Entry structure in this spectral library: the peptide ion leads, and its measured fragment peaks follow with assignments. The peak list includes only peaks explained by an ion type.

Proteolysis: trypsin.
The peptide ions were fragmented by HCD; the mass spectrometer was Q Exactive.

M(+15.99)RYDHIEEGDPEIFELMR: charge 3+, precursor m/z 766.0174
175.119; 0.108 [y1]
199.107; 0.115 [internal PE-CO]
215.139; 0.049 [internal IE-CO]
227.102; 0.239 [internal PE]
241.081; 0.056 [internal EE-H2O]
243.134; 0.051 [internal IE]
259.092; 0.029 [internal EE]
277.118; 0.035 [internal FE]
289.133; 0.046 [y2-NH3]
306.159; 0.042 [y2]
340.186; 0.087 [internal PEI]
342.129; 0.030 [internal DPE]
360.149; 0.502 [b5²⁺]
390.202; 0.034 [internal EIF]
416.691; 0.135 [b6²⁺]
419.243; 0.112 [y3]
431.139; 0.036 [internal EEGD]
481.213; 0.294 [b7²⁺]
517.770; 0.169 [y8²⁺]
518.235; 0.152 [b4-CH4SO]
545.734; 0.131 [b8²⁺]
548.285; 0.111 [y4]
574.243; 0.063 [b9²⁺]
582.233; 0.238 [b4]
622.752; 0.071 [b10-H2O²⁺]
631.758; 0.329 [b10²⁺]
655.294; 0.232 [b5-CH4SO]
695.353; 0.388 [y5]
719.292; 0.573 [b5]
744.805; 0.068 [b12²⁺]
768.377; 0.058 [b6-CH4SO]
804.381; 0.042 [a6]
808.437; 0.308 [y6]
832.376; 0.107 [b6]
897.420; 0.033 [b7-CH4SO]
919.470; 0.042 [y7-H2O]
937.480; 0.176 [y7]
961.416; 0.030 [b7]
1034.533; 1.000 [y8]
1149.562; 0.062 [y9]
1198.511; 0.169 [b10-CH4SO]
1206.580; 0.172 [y10]
1262.508; 0.098 [b10]
1335.623; 0.135 [y11]
1446.650; 0.042 [y12-H2O]
1464.665; 0.153 [y12]
Assignment confidence: 99%

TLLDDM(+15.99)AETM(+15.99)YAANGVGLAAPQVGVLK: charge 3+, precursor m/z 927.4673
197.129; 0.083 [b2-H2O]
200.139; 0.034 [internal QV-CO]
215.139; 0.491 [b2]
226.119; 0.409 [internal PQ]
228.134; 0.075 [internal QV]
235.108; 0.033 [internal YA]
242.150; 0.064 [internal GLA]
243.109; 0.085 [internal ANG]
260.197; 0.170 [y2]
271.140; 0.064 [internal NGV]
297.155; 0.177 [internal APQ]
313.187; 0.038 [internal GLAA]
325.187; 0.226 [internal PQV]
328.224; 0.074 [b3]
359.265; 0.033 [y3]
368.193; 0.098 [internal AAPQ]
378.097; 0.068 [internal DDM(+15.99)]
382.209; 0.127 [internal PQVG]
416.286; 0.247 [y4]
481.278; 0.186 [internal PQVGV]
515.355; 0.230 [y5]
558.275; 0.033 [b5]
594.362; 0.086 [internal PQVGVL]
643.415; 0.037 [y6]
705.313; 0.033 [b6]
740.466; 1.000 [y7]
811.505; 0.432 [y8]
882.541; 0.503 [y9]
905.394; 0.089 [b8]
995.622; 0.115 [y10]
1006.439; 0.036 [b9]
1052.647; 0.787 [y11]
1153.473; 0.148 [b10]
1154.474; 0.163 [b10 isotope]
Assignment confidence: 99%